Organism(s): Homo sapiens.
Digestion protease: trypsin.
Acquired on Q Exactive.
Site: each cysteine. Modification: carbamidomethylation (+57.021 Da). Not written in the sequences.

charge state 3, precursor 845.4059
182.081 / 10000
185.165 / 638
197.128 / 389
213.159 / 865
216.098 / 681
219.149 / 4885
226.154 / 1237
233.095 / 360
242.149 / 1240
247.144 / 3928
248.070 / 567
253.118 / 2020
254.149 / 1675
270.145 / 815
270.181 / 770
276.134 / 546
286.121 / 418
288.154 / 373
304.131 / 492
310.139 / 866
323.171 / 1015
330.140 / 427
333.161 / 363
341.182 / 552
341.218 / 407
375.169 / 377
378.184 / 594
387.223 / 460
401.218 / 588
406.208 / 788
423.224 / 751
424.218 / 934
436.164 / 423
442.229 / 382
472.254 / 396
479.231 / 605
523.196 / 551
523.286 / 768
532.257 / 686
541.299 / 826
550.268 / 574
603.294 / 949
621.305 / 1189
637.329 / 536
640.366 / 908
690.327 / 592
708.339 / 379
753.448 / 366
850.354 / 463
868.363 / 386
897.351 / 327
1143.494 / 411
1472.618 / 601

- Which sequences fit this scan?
  FVMTAASCFQSQNPGVSTVVLGAY
Estimated probability: 0.99
Also possible: none

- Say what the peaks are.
  182.081 y1
219.149 a2
247.144 b2
253.118 y2
254.149 int. PGV
242.149 int. LGA
621.305 b6
603.294 b6-H2O
310.139 y3
213.159 int. VL
541.299 int. PGVSTV
270.145 int. VST-H2O
270.181 int. VLG
423.224 y4
532.257 b5-H2O
216.098 int. QS
185.165 int. VL-CO
479.231 b4
1472.618 b13
378.184 b3
690.327 b7-H2O
550.268 b5
248.070 int. SC
341.182 int. PGVS
523.196 int. SCFQ
276.134 int. FQ
304.131 int. MTA
850.354 b8-H2O
387.223 int. VSTV
330.140 int. SQN
436.164 int. CFQ
286.121 int. MTA-H2O
1143.494 b10
341.218 int. VLGA
868.363 b8
442.229 int. PGVST
708.339 b7
375.169 int. MTAA
288.154 int. VST
233.095 int. MT

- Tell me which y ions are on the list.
  y1, y2, y3 and y4.